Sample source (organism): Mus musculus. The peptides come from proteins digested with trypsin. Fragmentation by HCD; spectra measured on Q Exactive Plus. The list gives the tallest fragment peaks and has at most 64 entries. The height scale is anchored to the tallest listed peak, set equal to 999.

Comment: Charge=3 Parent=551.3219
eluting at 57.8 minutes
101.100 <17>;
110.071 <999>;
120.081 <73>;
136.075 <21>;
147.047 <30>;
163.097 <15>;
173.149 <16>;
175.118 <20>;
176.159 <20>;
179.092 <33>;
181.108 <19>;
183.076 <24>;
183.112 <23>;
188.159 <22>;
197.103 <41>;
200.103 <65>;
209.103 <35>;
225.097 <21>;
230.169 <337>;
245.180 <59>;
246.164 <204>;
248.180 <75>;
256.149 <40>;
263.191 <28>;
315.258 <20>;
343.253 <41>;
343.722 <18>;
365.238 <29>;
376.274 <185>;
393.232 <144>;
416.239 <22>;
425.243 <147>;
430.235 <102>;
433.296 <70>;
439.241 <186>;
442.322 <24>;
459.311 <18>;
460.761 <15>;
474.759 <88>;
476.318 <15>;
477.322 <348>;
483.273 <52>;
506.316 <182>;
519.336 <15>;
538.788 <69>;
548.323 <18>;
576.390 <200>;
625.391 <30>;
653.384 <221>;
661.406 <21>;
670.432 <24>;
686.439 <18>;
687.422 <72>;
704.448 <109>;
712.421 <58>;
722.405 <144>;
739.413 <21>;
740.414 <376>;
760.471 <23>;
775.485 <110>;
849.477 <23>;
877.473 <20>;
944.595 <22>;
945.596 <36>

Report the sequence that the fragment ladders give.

Precursor m/z 551.3219 at 3+ works out to 1650.944 Da neutral mass.

The y series goes from the C-terminus, and its starting value is water plus a proton (19.018):
y1 376.274: +357.256 = K(+229.16)
y2 477.322: +101.048 = T
y3 576.390: +99.068 = V
y4 704.448: +128.058 = Q
y5 775.485: +71.037 = A
Last y -> MH+ (whole peptide): 876.47 = a stretch that the mass alone does not identify

b series, read from the N-terminus, beginning at a proton (1.007):
b1 393.232: +392.225 = Y with the terminal +229.16
b2 506.316: +113.084 = L/I
b3 653.384: +147.068 = F
b4 740.414: +87.030 = S
b5 877.473: +137.059 = H

Matched to (+229.16)-YIFSHAQVTK(+229.16), 1650.950 Da calc. These steps cannot tell L from I.

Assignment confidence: confident, 99%
Annotation: 110.071 H immonium, 740.414 b4, 477.322 y2, 230.169 intact tag, 653.384 b3, 576.390 y3, 439.241 b5++, 376.274 y1, 506.316 b2, 393.232 b1, 722.405 b4-H2O, 775.485 y5, 704.448 y4, 430.235 b5-H2O++, 474.759 b6++, 120.081 F immonium, 687.422 y4-NH3, 538.788 b7++, 200.103 internal AQ, 712.421 a4, 197.103 internal SH-CO, 209.103 internal HA, 625.391 a3, 365.238 a1, 849.477 a5, 136.075 Y immonium, 225.097 internal SH, 877.473 b5, 181.108 internal HA-CO, 459.311 y2-H2O, 686.439 y4-H2O, 343.722 y4-H2O++